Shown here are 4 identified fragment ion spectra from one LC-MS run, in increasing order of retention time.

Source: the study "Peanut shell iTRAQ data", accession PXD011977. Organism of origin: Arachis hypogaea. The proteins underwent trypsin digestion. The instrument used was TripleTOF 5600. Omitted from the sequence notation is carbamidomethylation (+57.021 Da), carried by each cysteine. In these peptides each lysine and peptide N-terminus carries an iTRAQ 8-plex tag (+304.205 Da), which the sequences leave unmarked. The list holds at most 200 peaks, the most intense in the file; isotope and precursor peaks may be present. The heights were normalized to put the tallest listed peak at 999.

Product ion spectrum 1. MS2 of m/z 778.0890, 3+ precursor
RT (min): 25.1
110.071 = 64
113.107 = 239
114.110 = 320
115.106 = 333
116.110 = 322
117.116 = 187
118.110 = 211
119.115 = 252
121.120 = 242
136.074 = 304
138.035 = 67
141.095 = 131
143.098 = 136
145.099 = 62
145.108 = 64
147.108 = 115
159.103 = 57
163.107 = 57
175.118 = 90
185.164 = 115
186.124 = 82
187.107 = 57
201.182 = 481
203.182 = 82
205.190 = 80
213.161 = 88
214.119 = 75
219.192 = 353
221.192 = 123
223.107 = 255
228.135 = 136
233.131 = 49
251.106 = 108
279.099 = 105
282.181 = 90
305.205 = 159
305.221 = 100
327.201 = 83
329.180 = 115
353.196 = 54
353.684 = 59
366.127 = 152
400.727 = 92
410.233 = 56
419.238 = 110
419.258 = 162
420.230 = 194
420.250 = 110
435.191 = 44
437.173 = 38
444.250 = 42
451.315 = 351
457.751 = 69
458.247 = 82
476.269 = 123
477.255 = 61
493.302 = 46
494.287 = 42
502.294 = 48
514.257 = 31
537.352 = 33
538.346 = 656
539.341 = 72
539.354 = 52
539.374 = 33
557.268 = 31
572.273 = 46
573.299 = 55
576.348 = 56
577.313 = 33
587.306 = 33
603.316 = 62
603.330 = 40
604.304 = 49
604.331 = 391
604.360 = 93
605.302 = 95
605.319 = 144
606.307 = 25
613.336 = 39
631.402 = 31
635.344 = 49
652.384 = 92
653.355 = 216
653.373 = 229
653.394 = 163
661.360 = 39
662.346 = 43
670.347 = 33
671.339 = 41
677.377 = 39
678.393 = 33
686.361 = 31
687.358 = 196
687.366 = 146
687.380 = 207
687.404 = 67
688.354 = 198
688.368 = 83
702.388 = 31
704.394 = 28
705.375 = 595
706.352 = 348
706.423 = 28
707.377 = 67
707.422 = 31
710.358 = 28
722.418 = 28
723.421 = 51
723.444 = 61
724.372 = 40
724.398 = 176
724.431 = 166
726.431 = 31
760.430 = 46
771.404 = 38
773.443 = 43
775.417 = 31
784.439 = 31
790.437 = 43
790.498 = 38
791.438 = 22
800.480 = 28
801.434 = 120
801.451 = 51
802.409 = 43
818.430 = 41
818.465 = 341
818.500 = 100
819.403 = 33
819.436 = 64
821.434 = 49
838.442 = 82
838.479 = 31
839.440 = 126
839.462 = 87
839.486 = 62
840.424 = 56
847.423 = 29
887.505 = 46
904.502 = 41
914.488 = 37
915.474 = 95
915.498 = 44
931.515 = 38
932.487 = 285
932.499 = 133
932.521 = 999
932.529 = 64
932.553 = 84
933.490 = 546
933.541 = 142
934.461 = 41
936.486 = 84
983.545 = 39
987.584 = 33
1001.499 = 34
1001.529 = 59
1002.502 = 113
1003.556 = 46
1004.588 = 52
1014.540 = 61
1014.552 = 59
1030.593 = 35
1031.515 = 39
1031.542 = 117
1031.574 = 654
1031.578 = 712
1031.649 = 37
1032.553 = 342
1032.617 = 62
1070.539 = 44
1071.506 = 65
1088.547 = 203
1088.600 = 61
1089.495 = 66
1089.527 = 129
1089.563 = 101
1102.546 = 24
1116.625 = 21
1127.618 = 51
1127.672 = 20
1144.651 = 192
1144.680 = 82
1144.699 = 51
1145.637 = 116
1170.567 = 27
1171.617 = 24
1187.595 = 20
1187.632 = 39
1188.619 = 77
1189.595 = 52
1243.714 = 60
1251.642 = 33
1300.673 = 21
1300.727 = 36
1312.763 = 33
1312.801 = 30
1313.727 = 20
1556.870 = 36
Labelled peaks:
932.521 b6
1031.578 b7
538.346 y2
705.375 b4
604.331 b3
451.315 y1
818.465 b5
115.106 reporter
116.110 reporter
114.110 reporter
136.074 imm Y
119.115 reporter
121.120 reporter
113.107 reporter
653.373 y3
118.110 reporter
688.354 b4-NH3
420.230 y5^2+
1144.651 b8
117.116 reporter
724.398 y4
419.258 b1
366.127 internal SYD
687.366 b4-H2O
1089.527 y7
839.440 y5
476.269 b2
801.434 b5-NH3
329.180 internal TLN
1002.502 y6
915.474 b6-NH3
327.201 internal LNV
1188.619 y8
707.377 y4-NH3
1071.506 y7-H2O
1243.714 b9
1014.552 b7-NH3
576.348 a3
539.354 y2 13C
1127.618 b8-NH3
821.434 y5-H2O
914.488 b6-H2O
587.306 b3-NH3
1312.763 b10-H2O
1170.567 y8-H2O
1313.727 b10-NH3
Possible peptides:
1) NGQTLNVLVSYDAN[Deamidated]SK (confidence 99%)
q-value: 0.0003

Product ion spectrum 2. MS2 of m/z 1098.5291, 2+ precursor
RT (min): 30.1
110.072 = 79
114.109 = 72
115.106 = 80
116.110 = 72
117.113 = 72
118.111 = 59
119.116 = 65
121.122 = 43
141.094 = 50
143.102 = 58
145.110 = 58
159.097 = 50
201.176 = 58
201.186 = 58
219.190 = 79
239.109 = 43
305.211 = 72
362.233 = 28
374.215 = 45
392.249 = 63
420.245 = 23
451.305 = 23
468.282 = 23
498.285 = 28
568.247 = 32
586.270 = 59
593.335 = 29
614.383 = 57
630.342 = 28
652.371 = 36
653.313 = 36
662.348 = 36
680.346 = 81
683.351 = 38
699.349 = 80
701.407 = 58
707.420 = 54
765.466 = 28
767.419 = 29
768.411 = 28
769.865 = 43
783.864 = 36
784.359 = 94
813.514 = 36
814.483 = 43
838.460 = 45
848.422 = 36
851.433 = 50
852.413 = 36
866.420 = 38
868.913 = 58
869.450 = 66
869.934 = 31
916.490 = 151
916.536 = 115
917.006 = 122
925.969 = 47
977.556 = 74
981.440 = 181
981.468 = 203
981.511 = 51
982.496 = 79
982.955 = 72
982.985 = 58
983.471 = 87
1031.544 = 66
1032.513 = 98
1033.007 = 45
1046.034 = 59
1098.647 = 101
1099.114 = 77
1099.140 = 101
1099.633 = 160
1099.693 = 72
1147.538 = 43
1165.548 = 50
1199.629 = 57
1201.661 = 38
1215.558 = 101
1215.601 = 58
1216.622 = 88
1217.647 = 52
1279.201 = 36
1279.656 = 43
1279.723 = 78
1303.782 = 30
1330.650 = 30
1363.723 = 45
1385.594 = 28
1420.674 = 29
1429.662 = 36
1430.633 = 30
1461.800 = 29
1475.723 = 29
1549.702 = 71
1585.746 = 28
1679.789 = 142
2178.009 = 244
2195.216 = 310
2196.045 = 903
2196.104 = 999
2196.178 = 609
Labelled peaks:
981.468 b6
1679.789 b12
1032.513 b16^2+
680.346 b4
115.106 reporter
110.072 imm H
114.109 reporter
116.110 reporter
117.113 reporter
982.955 b15^2+
1549.702 b11-NH3
119.116 reporter
392.249 b1
118.111 reporter
868.913 b13^2+
1215.601 y11
851.433 y8-NH3
1165.548 b8
1033.007 b16^2+ 13C
121.122 reporter
1147.538 b8-H2O
866.420 b5
662.348 b4-H2O
1429.662 b10
783.864 b11^2+
848.422 b5-H2O
1330.650 y12
767.419 y7
630.342 y6
1585.746 y14-H2O
Possible peptides:
1) SSNSWDPSYTHIGIDVN (confidence 99%)
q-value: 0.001
Protein: Legume lectin domain-containing protein (Ahy_A09g041451, A0A445BCT0)

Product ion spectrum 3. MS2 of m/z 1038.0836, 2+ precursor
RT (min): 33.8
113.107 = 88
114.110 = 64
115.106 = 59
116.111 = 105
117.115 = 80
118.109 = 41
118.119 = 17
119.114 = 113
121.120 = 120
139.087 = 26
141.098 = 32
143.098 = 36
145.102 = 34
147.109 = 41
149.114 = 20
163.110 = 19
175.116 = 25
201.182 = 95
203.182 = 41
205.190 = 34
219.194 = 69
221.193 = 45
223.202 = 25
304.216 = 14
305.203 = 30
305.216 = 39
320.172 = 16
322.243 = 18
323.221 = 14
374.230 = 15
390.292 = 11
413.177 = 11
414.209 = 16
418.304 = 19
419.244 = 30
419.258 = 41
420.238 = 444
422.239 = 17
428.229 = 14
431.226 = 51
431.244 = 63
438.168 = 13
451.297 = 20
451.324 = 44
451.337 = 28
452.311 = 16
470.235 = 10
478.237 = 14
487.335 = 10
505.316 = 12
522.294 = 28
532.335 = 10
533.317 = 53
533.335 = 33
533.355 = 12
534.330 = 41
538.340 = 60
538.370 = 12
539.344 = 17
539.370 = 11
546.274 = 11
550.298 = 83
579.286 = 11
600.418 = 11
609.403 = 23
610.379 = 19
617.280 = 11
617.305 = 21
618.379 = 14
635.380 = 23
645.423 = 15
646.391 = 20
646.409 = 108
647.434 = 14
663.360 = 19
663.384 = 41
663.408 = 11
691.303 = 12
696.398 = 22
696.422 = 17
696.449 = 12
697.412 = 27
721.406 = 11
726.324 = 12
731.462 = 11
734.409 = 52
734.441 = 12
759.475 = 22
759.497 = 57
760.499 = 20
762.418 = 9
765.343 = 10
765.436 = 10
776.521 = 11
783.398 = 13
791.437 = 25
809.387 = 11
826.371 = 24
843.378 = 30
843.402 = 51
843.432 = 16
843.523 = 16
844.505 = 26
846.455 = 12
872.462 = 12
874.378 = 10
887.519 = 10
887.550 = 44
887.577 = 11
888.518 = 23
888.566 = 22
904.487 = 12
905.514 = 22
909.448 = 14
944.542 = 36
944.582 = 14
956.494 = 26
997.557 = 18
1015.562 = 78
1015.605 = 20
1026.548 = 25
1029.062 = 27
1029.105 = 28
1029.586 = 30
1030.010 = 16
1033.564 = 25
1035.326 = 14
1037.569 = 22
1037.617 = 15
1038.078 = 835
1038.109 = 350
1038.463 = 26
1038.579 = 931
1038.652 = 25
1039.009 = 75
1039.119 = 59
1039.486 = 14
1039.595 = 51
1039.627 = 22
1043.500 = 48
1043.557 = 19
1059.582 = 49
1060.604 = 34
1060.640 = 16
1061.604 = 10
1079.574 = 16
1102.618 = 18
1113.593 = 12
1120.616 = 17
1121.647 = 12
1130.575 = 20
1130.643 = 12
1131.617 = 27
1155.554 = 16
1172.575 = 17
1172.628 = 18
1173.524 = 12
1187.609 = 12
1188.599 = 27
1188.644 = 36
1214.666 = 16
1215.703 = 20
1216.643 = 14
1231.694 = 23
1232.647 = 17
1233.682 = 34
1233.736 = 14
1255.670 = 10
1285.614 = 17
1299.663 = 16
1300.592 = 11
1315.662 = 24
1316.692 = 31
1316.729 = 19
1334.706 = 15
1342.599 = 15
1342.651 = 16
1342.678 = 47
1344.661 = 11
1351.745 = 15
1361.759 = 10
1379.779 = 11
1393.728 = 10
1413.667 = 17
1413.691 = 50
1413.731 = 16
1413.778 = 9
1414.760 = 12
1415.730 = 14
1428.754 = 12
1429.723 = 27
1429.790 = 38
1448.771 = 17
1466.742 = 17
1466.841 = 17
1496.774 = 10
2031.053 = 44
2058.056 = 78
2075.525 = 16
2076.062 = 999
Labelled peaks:
420.238 b1
121.120 reporter
119.114 reporter
646.409 b3
116.111 reporter
113.107 reporter
117.115 reporter
1015.562 y7
114.110 reporter
538.340 y2
115.106 reporter
759.497 b4
533.317 b2
1059.582 b7
451.324 y1
887.550 b5
118.109 reporter
944.542 y6
1029.062 precursor-NH3^2+
1315.662 y10
1231.694 b9
760.499 b4 13C
997.557 y7-H2O
118.119 reporter
696.422 y4
1448.771 b11-NH3
539.344 y2 13C
1214.666 b9-NH3
944.582 b6
1113.593 b8-NH3
1187.609 y9
1130.643 b8
1428.754 y11
762.418 y12-H2O^2+
Possible peptides:
1) N[Deamidated]LILQGDATFSASK isolated at M+1 (confidence 90%)

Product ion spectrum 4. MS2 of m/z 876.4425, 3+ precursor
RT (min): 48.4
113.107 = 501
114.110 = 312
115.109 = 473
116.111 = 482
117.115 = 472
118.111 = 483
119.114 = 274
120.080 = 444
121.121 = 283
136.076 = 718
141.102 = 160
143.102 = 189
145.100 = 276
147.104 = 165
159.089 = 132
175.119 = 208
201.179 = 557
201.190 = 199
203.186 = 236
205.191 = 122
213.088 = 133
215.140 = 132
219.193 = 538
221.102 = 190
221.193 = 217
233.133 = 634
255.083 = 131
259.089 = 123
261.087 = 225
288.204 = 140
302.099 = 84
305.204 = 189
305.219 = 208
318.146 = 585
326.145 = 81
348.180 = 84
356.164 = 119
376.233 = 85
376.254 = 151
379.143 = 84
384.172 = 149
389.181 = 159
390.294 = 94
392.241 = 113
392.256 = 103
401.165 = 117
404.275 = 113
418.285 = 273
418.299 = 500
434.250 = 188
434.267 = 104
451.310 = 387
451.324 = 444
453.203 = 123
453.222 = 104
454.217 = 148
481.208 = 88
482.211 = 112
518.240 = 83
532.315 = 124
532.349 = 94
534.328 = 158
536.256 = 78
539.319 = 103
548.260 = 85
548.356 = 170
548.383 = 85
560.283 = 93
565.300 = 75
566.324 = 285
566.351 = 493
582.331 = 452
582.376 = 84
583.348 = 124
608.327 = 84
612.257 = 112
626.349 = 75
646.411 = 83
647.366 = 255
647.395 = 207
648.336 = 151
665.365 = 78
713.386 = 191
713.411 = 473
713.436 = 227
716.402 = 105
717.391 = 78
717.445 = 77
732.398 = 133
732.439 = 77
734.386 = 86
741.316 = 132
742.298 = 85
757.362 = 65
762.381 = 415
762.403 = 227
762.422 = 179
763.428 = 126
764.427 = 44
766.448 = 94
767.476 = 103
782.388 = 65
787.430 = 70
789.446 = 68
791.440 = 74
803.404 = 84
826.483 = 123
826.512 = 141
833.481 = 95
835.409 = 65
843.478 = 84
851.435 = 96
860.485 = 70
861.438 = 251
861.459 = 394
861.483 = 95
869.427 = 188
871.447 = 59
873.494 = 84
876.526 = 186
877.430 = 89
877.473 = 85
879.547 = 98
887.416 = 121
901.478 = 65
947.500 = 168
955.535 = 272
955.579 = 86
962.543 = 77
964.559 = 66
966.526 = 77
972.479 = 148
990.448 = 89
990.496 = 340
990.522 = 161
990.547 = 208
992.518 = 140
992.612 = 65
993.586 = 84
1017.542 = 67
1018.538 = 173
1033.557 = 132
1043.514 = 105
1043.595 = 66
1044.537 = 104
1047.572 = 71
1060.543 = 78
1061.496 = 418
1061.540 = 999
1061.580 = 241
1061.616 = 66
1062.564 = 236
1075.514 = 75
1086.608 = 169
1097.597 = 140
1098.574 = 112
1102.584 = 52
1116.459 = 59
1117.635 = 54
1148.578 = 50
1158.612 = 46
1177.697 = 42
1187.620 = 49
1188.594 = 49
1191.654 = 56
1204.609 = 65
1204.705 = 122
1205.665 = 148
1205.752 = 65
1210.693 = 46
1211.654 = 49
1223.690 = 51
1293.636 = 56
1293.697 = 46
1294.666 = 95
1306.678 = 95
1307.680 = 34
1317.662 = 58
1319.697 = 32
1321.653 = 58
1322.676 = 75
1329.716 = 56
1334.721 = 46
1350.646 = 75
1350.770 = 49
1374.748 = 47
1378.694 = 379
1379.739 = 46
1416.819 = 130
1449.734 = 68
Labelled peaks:
1061.540 b7
136.076 imm Y
318.146 internal PYG
113.107 reporter
418.299 b1
566.351 y2
118.111 reporter
116.111 reporter
115.109 reporter
713.411 y3
117.115 reporter
451.324 y1
861.459 b5
1378.694 b10
990.496 b6
114.110 reporter
121.121 reporter
119.114 reporter
955.535 y5
647.366 b3
762.403 b4
1086.608 y6
972.479 b6-H2O
826.512 y4
1033.557 a7
612.257 internal PYGYM
1043.514 b7-H2O
1044.537 b7-NH3
1306.678 y8
532.349 b2
1321.653 b9
1158.612 b8
1307.680 y8 13C
Possible peptides:
1) INDN[Deamidated]VEAPYGYMELFDK (confidence 98%)
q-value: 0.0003